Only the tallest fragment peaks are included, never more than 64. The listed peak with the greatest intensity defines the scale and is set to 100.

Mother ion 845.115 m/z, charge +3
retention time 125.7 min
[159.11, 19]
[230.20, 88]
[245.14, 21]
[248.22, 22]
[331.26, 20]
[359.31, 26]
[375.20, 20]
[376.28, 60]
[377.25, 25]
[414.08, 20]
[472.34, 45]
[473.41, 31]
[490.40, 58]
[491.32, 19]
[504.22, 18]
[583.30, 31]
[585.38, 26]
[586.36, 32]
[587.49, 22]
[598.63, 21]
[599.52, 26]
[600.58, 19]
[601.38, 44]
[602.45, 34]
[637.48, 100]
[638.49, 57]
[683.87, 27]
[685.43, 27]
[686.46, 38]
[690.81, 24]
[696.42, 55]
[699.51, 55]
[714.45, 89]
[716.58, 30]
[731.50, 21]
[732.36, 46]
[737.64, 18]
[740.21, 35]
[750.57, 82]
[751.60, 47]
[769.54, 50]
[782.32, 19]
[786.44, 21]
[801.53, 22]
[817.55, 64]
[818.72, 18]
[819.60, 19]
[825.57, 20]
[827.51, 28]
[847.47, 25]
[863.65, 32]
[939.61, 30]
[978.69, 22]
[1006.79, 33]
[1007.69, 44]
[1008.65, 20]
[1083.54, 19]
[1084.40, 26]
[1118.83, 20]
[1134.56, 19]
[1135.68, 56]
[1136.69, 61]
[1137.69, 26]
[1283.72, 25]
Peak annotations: 376.28 [y1 +K(tmt)]; 490.40 [y2 +N]; 637.48 [y3 +F]; 750.57 [y4 +I]; 863.65 [y5 +I]; 1007.69 [y7 +GS]; 1136.69 [y8 +E]; 359.31 [b1 +(tmt)-E]; 472.34 [b2 +L]; 585.38 [b3 +L]; 786.44 [b5 +NS]; 1135.68 [b8 +GYE]; 769.54 [b5-NH3]; 825.57 [b6-H2O]; 331.26 [a1]; 699.51 [b4 or b10^2]; 491.32 [y2 iso1]; 751.60 [y4 iso1]; 1008.65 [y7 iso1]; 1137.69 [y8 iso1]
Suggested sequence: (tmt)-ELLNSGYEFDEGSIIFNK(tmt)
Estimated confidence: confident
Modified residues: a TMT 6/10/11-plex tag on the N-terminus and a TMT 6/10/11-plex tag on K18
Molecular formula: C110[13C]8H179N23[15N]2O36
Calculated monoisotopic mass: 2532.3154 Da
Explained intensity: 39%
Cleavages seen: 12 of 17
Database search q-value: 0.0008
Protein match: ATP synthase F(1) complex subunit gamma, mitochondrial (ATP5F1C, P36542)
Location: 172-189
Organism: Homo sapiens
Cleavage: one end was not made by the enzyme
Order taken from the database: N4-S5, G6-E8, F9-D10, G12-S13

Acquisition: Species of origin: Homo sapiens. Enzyme: trypsin. The instrument was Orbitrap Fusion, and the fragmentation method was HCD. MS2 resolution: low (0.5 m/z tolerance).